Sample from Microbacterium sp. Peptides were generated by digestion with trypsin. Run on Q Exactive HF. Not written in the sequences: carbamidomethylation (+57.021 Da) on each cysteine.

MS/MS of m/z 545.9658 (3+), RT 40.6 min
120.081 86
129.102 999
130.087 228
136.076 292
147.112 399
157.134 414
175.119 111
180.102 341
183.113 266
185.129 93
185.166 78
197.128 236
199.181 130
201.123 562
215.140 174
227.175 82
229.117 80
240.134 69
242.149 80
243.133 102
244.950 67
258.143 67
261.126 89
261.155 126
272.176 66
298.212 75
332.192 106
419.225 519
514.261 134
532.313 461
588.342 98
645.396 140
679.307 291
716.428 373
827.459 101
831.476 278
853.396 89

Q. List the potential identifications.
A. KTTNSM(ox)IQAILSGQK
Match confidence: probable, 90%

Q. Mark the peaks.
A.
- y1-H2O, 129.10
- y4, 419.23
- y5, 532.31
- y1, 147.11
- y7, 716.43
- b6, 679.31
- y1-NH3, 130.09
- y6, 645.40
- b5-H2O, 514.26
- y3, 332.19
- y8-NH3, 827.46
- int(AIL), 298.21
- y2-NH3, 258.14